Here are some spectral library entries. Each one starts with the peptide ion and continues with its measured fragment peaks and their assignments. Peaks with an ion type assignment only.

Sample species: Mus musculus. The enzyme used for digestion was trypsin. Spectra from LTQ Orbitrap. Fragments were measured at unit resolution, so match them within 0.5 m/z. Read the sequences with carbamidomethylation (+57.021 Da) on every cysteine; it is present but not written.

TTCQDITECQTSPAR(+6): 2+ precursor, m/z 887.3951
349.30 = 30 = y3
436.40 = 27 = y4
537.30 = 19 = y5
606.16 = 10 = b5
665.34 = 16 = y6
701.19 = 15 = b6-H2O
719.39 = 17 = b6
777.50 = 13 = y13-H2O^2
786.40 = 46 = y13^2
802.28 = 8 = b7-H2O
820.37 = 13 = b7
825.50 = 61 = y7
949.39 = 19 = b8
950.47 = 8 = b8 iso1
954.47 = 43 = y8
1055.52 = 100 = y9
1168.62 = 22 = y10
1237.39 = 8 = b10
1283.59 = 21 = y11
1320.52 = 12 = b11-H2O
1338.45 = 18 = b11
1411.66 = 16 = y12
1425.45 = 32 = b12
1593.53 = 11 = b14
Match confidence: 99%

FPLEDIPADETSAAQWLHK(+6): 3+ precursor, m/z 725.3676
524.40 = 11 = y9^2
588.69 = 9 = y10^2
589.50 = 18 = y4
602.30 = 13 = b5
649.38 = 18 = b12-H2O^2
676.77 = 83 = y18^3
684.86 = 10 = b13-H2O^2
699.40 = 11 = y5-H2O
715.57 = 63 = b6
716.67 = 29 = b6 iso1
730.67 = 39 = y13^2
787.11 = 58 = y14^2
788.46 = 36 = y6
844.36 = 55 = y15^2
859.43 = 19 = y7
883.28 = 9 = b8
886.70 = 25 = b16^2
900.20 = 35 = y16-H2O^2
909.01 = 39 = y16^2
946.57 = 25 = y8
947.70 = 13 = y8 iso1
965.69 = 100 = y17^2
998.65 = 11 = b9
999.64 = 9 = b9 iso1
1011.67 = 23 = b18^2
1014.47 = 9 = y18^2
1459.75 = 9 = y13
Match confidence: 99%

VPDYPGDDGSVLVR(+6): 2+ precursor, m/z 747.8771
376.11 = 25 = y7^2 or y3-NH3
447.30 = 15 = a4
592.64 = 21 = y11^2
698.24 = 24 = y13^2
738.93 = 58 = parent-H2O^2
848.34 = 7 = y8-H2O
1020.57 = 100 = y10
1021.61 = 63 = y10 iso1
Match confidence: 99%